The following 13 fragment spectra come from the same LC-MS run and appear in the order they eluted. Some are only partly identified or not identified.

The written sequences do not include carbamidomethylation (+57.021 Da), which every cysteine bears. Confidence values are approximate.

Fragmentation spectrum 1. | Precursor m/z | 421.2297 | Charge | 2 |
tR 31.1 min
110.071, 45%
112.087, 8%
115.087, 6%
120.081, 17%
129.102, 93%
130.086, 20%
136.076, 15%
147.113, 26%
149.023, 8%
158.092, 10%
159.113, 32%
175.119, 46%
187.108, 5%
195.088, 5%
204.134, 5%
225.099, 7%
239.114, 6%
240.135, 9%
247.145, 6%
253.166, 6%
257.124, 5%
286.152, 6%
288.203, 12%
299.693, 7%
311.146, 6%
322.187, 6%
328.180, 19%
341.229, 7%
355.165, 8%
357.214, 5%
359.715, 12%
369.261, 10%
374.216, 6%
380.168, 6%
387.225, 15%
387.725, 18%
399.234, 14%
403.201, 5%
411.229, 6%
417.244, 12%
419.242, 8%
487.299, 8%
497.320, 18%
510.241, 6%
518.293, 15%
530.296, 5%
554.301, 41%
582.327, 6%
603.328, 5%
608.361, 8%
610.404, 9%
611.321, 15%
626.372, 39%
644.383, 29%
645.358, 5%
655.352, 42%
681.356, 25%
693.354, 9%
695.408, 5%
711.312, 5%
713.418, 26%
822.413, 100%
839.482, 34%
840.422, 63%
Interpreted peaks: -
Sequence: no peptide assigned
Observed mass: 840.445 Da

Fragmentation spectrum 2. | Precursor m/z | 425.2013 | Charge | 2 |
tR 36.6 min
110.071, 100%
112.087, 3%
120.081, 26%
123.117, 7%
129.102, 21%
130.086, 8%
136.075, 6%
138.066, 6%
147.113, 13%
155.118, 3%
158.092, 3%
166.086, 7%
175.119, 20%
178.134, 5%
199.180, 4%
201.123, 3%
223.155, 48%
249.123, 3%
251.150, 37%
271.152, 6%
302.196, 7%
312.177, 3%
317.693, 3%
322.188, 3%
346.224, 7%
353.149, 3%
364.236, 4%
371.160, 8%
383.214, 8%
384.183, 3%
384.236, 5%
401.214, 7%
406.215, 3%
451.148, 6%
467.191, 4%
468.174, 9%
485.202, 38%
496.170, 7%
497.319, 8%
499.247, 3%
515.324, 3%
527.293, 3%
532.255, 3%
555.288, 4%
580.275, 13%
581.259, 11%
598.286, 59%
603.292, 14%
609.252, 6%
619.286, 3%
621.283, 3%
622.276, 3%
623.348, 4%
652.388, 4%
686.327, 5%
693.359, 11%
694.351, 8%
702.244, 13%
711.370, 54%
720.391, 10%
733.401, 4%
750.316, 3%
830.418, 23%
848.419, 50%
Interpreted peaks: y1 +R at 175.119, y3 +PE at 401.214, y4 +M at 532.255, y5 +A at 603.292, y1-17 at 158.092, y3-17 at 384.183, y6-64 at 686.327, Imm-R-17 at 112.087
Sequence: VM[Oxidation]AMPER (probable, 90%)
Chemical formula: C34H60N10O11S2
Monoisotopic mass: 848.3884 Da
Matched intensity: 8%
Observed mass: 848.388 Da

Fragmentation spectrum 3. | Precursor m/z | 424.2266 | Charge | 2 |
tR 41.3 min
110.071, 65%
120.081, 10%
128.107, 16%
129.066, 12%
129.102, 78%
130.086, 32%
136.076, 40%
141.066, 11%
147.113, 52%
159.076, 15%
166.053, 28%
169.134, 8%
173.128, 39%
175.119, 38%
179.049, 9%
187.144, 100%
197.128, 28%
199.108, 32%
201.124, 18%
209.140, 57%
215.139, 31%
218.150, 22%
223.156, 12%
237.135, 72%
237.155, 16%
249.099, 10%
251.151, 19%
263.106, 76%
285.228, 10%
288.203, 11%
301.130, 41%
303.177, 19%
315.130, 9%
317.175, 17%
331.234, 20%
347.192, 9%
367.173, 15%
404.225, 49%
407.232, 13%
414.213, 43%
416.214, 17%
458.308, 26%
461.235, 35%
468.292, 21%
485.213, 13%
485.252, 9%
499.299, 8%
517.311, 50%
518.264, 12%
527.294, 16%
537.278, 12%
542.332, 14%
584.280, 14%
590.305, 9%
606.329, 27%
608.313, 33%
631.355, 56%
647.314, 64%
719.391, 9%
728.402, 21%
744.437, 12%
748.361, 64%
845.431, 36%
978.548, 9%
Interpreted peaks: y1 +R at 175.119, y2 +L at 288.203, y4 +GI at 458.308, y5^2 +M[Oxidation] at 303.177, y6 +N at 719.391, b2 +GA at 129.066
Sequence: GANM[Oxidation]GILR (likely, 80%); something unlisted (unlikely, 20%)
Observed mass: 846.439 Da

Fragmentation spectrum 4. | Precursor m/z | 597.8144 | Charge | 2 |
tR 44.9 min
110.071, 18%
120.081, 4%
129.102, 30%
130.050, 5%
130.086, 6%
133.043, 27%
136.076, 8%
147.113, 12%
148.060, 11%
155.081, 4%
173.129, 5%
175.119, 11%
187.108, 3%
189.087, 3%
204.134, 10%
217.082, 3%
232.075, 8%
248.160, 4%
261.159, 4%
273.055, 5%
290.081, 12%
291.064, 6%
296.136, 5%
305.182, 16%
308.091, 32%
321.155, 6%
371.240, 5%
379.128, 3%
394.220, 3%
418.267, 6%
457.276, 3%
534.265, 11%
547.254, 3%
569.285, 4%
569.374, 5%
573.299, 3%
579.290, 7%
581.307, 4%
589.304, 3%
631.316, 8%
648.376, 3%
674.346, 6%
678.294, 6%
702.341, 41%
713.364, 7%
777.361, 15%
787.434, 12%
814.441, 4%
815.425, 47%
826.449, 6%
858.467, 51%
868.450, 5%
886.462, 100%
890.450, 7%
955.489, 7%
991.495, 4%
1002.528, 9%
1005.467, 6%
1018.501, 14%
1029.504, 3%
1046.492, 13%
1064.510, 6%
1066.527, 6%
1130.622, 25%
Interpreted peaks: y1 +K at 147.113, y2 +G at 204.134, y3 +T at 305.182, y4 +I at 418.267, y6 +MV at 648.376, y10 at 1066.527, b5 at 547.254, b6 +M at 678.294, b7 +V at 777.361, b8 +I at 890.450, b9 +T at 991.495, y1-18 at 129.102, y1-17 at 130.086, y2-17 at 187.108, y10-64 at 1002.528, b7-64 at 713.364, b8-64 at 826.449, precursor-17^2 at 589.304
Sequence: KGDM[Oxidation]VMVITGK (probable, 90%)
Chemical formula: C50H91N13O16S2
Monoisotopic mass: 1193.6148 Da
Matched intensity: 21%
Observed mass: 1193.614 Da
Likely interfering peptide: TSVREELACE (2+, m/z 597.28): y1 at 148.060, b2 at 189.087, y2 at 308.091, y3 at 379.128, b5 at 573.299, b6 at 702.341, b7 at 815.425, b8 at 886.462, y8 at 1005.467, b9 at 1046.492

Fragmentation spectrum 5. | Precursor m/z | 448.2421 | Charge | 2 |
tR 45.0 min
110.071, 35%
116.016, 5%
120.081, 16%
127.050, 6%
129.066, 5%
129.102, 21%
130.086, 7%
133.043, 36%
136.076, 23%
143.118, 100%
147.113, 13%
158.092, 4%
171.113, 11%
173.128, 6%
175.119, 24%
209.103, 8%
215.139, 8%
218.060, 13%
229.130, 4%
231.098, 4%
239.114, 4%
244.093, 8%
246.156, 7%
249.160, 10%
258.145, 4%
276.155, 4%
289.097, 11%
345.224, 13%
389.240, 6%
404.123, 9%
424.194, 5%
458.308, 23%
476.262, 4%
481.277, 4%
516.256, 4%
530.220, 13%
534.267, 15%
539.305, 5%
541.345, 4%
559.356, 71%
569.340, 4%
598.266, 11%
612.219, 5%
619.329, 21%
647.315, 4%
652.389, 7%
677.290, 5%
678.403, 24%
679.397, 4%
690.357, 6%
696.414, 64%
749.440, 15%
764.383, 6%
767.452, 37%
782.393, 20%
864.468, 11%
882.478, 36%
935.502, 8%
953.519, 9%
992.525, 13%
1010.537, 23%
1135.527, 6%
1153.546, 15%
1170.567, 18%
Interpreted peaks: y1 +K at 147.113, y2 +E at 276.155, y3 +L at 389.240, y5 +TE at 619.329, y6 +Y at 782.393, y1-18 at 129.102, y1-17 at 130.086, y2-18 at 258.145, y6-18 at 764.383, a2 at 249.160, Imm-Y at 136.076
Sequence: IYTELEK (probable, 85%); something unlisted (unlikely, 15%)
Chemical formula: C41H66N8O14
Monoisotopic mass: 894.4698 Da
Matched intensity: 14%
Observed mass: 894.470 Da
Likely interfering peptide: GICGADAHTIVAR (3+, m/z 447.56): b2 at 171.113, y1 at 175.119, y2 at 246.156, y3 at 345.224, y4 at 458.308, y5 at 559.356, y6 at 696.414, y7 at 767.452, y8 at 882.478, y9 at 953.519, y10 at 1010.537, y11 at 1170.567

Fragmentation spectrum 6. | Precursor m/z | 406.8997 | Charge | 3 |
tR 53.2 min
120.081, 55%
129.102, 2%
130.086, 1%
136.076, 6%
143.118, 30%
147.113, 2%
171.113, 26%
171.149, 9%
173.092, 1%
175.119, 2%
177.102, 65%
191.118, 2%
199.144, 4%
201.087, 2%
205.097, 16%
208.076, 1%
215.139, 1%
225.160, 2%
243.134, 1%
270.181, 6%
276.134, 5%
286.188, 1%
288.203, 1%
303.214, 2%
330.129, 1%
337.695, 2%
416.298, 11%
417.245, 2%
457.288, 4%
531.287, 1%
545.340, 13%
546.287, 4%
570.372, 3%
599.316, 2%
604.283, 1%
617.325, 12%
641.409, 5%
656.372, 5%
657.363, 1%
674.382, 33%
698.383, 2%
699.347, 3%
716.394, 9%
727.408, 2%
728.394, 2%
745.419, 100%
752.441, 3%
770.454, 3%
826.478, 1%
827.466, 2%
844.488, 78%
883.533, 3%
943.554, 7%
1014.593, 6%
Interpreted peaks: y1 +K at 147.113, y2 +R at 303.214, y3 +I at 416.298, y4 +E at 545.340, y5 +E at 674.382, y5^2 at 337.695, y6 +A at 745.419, y7 +V at 844.488, y8 +V at 943.554, y9 +A at 1014.593, b2 +GF at 205.097, b3 +A at 276.134, y1-18 at 129.102, y1-17 at 130.086, y2-17 at 286.188, y5-18 at 656.372, y6-18 at 727.408, y6-17 at 728.394, y7-18 at 826.478, y7-17 at 827.466, a2 at 177.102, int(AV-28) at 143.118, int(AV) at 171.113, int(VV-28) at 171.149, int(AE-28) at 173.092, int(VV) at 199.144, int(AE) at 201.087, int(EI-28) at 215.139, int(EI) at 243.134, int(AVV) at 270.181, int(AEE) at 330.129, Imm-F at 120.081
Sequence: GFAVVAEEIRK (confident, 99%)
Chemical formula: C55H91N15O16
Monoisotopic mass: 1217.6768 Da
Matched intensity: 87%
Observed mass: 1217.677 Da

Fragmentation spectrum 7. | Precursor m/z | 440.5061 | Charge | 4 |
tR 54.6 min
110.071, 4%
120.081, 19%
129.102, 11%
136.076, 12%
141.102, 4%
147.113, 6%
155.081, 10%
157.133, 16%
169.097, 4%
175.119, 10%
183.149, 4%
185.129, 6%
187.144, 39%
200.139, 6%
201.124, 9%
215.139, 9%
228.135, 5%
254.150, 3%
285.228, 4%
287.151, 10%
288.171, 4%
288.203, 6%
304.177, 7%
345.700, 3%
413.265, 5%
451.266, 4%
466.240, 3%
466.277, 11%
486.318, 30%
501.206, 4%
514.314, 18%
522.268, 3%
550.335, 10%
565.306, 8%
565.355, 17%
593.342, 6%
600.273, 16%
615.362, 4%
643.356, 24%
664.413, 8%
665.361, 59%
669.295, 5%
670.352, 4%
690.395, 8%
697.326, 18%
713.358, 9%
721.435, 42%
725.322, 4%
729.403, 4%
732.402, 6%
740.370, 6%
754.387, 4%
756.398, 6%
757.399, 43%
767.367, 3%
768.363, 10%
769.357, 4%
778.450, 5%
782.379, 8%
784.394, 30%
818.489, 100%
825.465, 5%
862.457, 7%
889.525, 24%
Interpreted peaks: y1 +K at 147.113, y3 +YR at 466.277, y5 +VV at 664.413, y6 +G at 721.435, y7 +P at 818.489, y8 +A at 889.525, b2 +FR at 304.177, b4 +PI at 514.314, b5 +E at 643.356, b6 +N at 757.399, y1-18 at 129.102, b2-17 at 287.151, b6-17 at 740.370, a4 at 486.318, a5 at 615.362, a6 at 729.403, int(AP-28) at 141.102, int(PG) at 155.081, int(IA-28) at 157.133, int(AP) at 169.097, int(IA) at 185.129, int(NI-28) at 200.139, int(NI) at 228.135, int(PGV) at 254.150, Imm-F at 120.081, Imm-Y at 136.076
Sequence: FRPIENIAPGVVYRK (confident, 99%)
Chemical formula: C82H131N23O20
Monoisotopic mass: 1757.9941 Da
Matched intensity: 54%
Observed mass: 1757.995 Da

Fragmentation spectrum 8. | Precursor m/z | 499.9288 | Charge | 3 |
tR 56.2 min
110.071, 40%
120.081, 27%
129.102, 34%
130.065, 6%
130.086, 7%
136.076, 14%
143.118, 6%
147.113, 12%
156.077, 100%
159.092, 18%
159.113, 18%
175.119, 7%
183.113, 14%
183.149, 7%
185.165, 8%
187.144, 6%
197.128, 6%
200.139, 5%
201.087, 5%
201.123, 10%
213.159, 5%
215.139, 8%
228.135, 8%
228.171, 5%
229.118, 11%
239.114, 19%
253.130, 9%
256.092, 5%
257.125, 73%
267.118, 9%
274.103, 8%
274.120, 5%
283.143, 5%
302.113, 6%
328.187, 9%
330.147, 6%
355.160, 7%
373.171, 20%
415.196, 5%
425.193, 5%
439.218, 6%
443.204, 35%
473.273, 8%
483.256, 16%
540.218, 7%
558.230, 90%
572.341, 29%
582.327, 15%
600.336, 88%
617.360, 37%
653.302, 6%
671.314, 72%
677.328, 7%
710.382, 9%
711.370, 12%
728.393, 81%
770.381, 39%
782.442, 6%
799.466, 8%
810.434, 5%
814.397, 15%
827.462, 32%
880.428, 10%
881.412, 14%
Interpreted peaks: y1 +H at 156.077, y2 +T at 257.125, y3 +W at 443.204, y4 +D at 558.230, y5 +I at 671.314, y6 +V at 770.381, b2 +KV at 228.171, b6 at 600.336, b7 +Q at 728.393, b8 +V at 827.462, y2-18 at 239.114, y3-18 at 425.193, y4-18 at 540.218, y5-18 at 653.302, y7-18 at 880.428, y7-17 at 881.412, b5-18 at 483.256, b6-18 at 582.327, b7-18 at 710.382, b7-17 at 711.370, b8-17 at 810.434, a6 at 572.341, a8 at 799.466, int(VI-28) at 185.165, int(VQ-28) at 200.139, int(EV-28) at 201.123, int(VI) at 213.159, int(VQ) at 228.135, int(EV) at 229.118, int(GSE-18) at 256.092, int(GSE) at 274.103, int(DW-28) at 274.120, int(DW) at 302.113, int(VID) at 328.187, int(VGSE) at 373.171, int(IDW) at 415.196, Imm-H at 110.071, Imm-W at 159.092
Sequence: KVGSEVQVIDWTH (confident, 99%)
Chemical formula: C67H104N18O21
Monoisotopic mass: 1496.7623 Da
Matched intensity: 76%
Observed mass: 1496.765 Da

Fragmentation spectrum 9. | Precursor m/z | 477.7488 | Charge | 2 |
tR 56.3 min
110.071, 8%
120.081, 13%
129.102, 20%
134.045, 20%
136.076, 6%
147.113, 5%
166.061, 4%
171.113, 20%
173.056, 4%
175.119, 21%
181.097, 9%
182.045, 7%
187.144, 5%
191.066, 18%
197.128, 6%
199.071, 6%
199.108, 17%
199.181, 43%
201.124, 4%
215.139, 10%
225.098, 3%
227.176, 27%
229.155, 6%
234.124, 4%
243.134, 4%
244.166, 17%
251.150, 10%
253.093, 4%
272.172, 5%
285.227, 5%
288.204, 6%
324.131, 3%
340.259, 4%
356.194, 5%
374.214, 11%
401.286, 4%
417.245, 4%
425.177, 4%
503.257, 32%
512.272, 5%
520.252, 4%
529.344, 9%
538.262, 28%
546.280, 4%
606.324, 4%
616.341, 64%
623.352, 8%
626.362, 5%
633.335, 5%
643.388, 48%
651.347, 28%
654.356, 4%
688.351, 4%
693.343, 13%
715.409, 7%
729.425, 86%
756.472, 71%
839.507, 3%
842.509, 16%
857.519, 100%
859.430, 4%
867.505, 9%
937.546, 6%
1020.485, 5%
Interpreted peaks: y1 +D at 134.045, y2 +G at 191.066, b2 +LT at 215.139, b5 +AHD at 538.262, b6 +L at 651.347, y2-18 at 173.056, b2-18 at 197.128, b5-18 at 520.252, b6-18 at 633.335, a2 at 187.144, a6 at 623.352, Imm-H at 110.071
Sequence: LTAHDLLGD (probable, 85%); something unlisted (unlikely, 15%)
Chemical formula: C41H67N11O15
Monoisotopic mass: 953.4818 Da
Matched intensity: 15%
Observed mass: 953.483 Da
Likely interfering peptide: PTINQLIR (2+, m/z 477.79): y1 at 175.119, b2 at 199.108, y2 at 288.204, y3 at 401.286, y4 at 529.344, y5 at 643.388, y6 at 756.472, y7 at 857.519

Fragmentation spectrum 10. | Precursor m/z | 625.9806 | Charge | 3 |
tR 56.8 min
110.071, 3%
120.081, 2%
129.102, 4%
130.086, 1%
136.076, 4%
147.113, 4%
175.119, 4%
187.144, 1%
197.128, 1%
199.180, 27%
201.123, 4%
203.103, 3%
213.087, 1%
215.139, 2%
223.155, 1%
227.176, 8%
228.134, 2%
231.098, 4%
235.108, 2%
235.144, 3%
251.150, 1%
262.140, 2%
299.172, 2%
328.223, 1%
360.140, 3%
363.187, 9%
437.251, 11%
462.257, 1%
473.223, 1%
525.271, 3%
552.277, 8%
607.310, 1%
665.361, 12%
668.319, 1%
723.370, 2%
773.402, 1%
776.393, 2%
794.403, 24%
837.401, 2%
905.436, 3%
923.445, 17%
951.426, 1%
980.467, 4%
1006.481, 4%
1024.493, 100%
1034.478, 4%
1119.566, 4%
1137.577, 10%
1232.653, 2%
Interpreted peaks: y1 +K at 147.113, y7 at 723.370, y8 +A at 794.403, b6 at 668.319, y1-18 at 129.102, y1-17 at 130.086, y8-18 at 776.393, b9-18 at 951.426, Imm-H at 110.071, Imm-Y at 136.076
Sequence: HGLMTQEATLAYAGDGLK (possible, 60%); something unlisted (possible, 40%)
Observed mass: 1874.920 Da
Likely interfering peptide: IITEEIDYVR (2+, m/z 625.84): y1 at 175.119, b2 at 227.176, b3 at 328.223, y3 at 437.251, y4 at 552.277, y5 at 665.361, y7 at 923.445, y8 at 1024.493, y9 at 1137.577

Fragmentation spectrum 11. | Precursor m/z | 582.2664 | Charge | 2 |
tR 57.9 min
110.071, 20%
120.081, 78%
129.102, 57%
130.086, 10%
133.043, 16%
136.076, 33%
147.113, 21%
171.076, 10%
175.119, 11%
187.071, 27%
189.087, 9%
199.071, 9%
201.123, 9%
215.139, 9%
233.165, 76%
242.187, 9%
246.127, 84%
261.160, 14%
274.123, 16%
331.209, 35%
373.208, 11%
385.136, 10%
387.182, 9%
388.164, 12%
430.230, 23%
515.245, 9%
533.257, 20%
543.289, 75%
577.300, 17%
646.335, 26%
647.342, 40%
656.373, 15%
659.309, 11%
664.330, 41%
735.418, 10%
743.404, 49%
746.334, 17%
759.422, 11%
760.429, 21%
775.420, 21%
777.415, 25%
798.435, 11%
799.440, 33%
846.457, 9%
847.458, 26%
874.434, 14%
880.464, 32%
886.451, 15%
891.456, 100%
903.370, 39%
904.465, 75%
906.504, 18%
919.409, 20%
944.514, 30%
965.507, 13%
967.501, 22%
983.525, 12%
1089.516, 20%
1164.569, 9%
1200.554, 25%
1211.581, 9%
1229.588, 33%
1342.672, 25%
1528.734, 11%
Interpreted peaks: y1 +K at 147.113, y7 at 903.370, b2 +FI at 261.160, y1-18 at 129.102, y1-17 at 130.086, a2 at 233.165, Imm-F at 120.081, Imm-Y at 136.076
Sequence: FIDFDESYK (unlikely, 25%); something unlisted (likely, 75%)
Observed mass: 1162.518 Da
Likely interfering peptide: ESGEIDFSHSIPDVGR (3+, m/z 582.28): y1 at 175.119, y3 at 331.209, y5 at 543.289, y6 at 656.373, y7 at 743.404, y8 at 880.464, y9 at 967.501, y11 at 1229.588, y12 at 1342.672, y14 at 1528.734

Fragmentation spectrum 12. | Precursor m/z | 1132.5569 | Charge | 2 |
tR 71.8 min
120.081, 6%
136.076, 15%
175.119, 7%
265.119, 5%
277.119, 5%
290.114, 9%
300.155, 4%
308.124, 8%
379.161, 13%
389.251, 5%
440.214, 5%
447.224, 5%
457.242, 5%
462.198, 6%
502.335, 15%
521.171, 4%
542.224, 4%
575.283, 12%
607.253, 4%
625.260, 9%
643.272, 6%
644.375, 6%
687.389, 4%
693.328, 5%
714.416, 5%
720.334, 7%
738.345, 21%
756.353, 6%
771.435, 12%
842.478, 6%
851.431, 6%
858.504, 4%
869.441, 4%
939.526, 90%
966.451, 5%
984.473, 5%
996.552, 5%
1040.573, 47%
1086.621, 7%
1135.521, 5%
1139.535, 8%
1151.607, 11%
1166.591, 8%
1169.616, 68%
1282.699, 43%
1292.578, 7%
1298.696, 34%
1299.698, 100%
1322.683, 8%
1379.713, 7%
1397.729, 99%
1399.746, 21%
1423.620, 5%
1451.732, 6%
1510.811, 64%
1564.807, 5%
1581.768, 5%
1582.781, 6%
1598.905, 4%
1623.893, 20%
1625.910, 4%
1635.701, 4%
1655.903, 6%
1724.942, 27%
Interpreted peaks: y1 +R at 175.119, y6 at 644.375, y8 +TI at 858.504, y10 +EV at 1086.621, y12 +PD at 1298.696, y4-17 at 457.242, b4-18 at 521.171, a2 at 265.119, Imm-Y at 136.076
Sequence: EYMDAGSLVPDEVTIGIVAER (probable, 90%)
Chemical formula: C98H158N24O35S
Monoisotopic mass: 2263.1042 Da
Matched intensity: 9%
Observed mass: 2263.099 Da

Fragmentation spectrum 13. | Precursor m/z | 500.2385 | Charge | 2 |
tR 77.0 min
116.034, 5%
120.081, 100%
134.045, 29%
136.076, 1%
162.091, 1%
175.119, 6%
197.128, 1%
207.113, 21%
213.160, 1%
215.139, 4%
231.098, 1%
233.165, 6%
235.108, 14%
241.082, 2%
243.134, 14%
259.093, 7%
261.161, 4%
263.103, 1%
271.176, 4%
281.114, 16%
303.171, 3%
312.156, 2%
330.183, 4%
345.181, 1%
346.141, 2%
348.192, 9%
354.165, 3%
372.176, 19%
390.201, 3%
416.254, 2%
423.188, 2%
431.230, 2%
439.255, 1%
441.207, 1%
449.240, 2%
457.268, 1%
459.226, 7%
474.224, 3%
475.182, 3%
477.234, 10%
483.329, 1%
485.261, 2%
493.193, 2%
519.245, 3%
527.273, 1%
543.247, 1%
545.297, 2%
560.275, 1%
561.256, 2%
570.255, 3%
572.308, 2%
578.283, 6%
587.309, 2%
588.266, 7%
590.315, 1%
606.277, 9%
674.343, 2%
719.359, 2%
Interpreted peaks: y1 +D at 134.045, y2 +F at 281.114, b2 +SF at 235.108, b3 +L at 348.192, b4 +E at 477.234, b5 +E at 606.277, b6 +L at 719.359, y1-18 at 116.034, y2-18 at 263.103, b3-18 at 330.183, b4-18 at 459.226, b5-18 at 588.266, a2 at 207.113, a4 at 449.240, a5 at 578.283, int(LE-28) at 215.139, int(EE-28) at 231.098, int(FL-28) at 233.165, int(EE-18) at 241.082, int(LE) at 243.134, int(EE) at 259.093, int(FL) at 261.161, int(LEE-18) at 354.165, int(LEE) at 372.176, int(FLE) at 390.201, int(LEEL) at 485.261, int(FLEE) at 519.245, Imm-F at 120.081
Sequence: SFLEELFD (probable, 90%)
Chemical formula: C47H66N8O16
Monoisotopic mass: 998.4597 Da
Matched intensity: 84%
Observed mass: 998.462 Da

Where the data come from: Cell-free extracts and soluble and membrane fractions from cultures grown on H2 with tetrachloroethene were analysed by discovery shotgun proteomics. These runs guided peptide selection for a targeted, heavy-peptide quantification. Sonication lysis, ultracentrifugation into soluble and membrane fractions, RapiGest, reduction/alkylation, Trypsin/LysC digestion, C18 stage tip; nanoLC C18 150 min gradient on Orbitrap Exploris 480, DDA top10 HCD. Enzymatic digestion was performed using trypsin. The mass spectrometer used for acquisition was Orbitrap Exploris 480.